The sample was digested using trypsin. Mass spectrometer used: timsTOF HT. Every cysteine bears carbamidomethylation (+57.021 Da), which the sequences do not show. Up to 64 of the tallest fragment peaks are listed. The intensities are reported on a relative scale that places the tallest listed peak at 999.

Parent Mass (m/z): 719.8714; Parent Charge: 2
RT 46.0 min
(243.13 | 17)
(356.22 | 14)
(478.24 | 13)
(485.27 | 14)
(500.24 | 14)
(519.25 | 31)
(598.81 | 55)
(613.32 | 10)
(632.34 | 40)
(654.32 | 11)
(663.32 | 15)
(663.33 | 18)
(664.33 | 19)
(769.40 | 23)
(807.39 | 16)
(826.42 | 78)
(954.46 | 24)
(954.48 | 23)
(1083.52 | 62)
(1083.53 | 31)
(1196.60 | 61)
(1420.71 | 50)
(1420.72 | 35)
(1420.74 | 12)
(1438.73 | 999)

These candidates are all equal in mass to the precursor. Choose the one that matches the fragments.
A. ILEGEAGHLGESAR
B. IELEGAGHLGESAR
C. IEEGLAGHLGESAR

Answer: B

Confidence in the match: 0.99
Explained peaks:
* 1438.73 = p
* 826.42 = y8
* 1083.52 = y11
* 1196.60 = y12
* 598.81 = y12++
* 632.34 = y6
* 519.25 = y5
* 769.40 = y7
* 954.48 = y10
* 243.13 = b2
* 807.39 = b8
* 663.32 = y13++
* 485.27 = b4
* 356.22 = b3
* 654.32 = y13-H2O++
* 613.32 = b6